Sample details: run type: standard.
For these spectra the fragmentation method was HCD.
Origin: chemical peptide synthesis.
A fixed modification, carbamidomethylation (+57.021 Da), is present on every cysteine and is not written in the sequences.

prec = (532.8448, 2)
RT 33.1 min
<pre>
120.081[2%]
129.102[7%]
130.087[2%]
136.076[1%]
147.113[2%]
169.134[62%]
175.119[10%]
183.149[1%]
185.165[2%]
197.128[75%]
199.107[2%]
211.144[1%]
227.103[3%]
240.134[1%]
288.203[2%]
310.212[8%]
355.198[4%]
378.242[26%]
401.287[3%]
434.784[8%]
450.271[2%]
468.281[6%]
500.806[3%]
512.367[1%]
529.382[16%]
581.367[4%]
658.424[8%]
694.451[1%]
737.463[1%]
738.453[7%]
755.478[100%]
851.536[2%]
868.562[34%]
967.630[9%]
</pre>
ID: PVLPEKLIR
Confidence in the match: 0.99
Mods: none
Theoretical neutral mass: 1063.6754 Da
Precursor mass error: -0.3 ppm
Bonds covered: 8 of 8
Neutral mass: 1063.675 Da
Residues whose order the peaks leave open: none
Peak annotations:
<pre>
120.081[2%] = none
129.102[7%] = none
130.087[2%] = none
136.076[1%] = none
147.113[2%] = none
169.134[62%] = a2
175.119[10%] = y1
183.149[1%] = internal LP-CO
185.165[2%] = none
197.128[75%] = b2
199.107[2%] = internal PE-CO
211.144[1%] = internal LP
227.103[3%] = internal PE
240.134[1%] = none
288.203[2%] = y2
310.212[8%] = b3
355.198[4%] = internal PEK
378.242[26%] = y6(2+)
401.287[3%] = y3
434.784[8%] = y7(2+)
450.271[2%] = none
468.281[6%] = internal LPEK
500.806[3%] = none
512.367[1%] = none
529.382[16%] = y4
581.367[4%] = internal PEKLI
658.424[8%] = y5
694.451[1%] = none
737.463[1%] = y6-H2O
738.453[7%] = y6-NH3
755.478[100%] = y6
851.536[2%] = y7-NH3
868.562[34%] = y7
967.630[9%] = y8
</pre>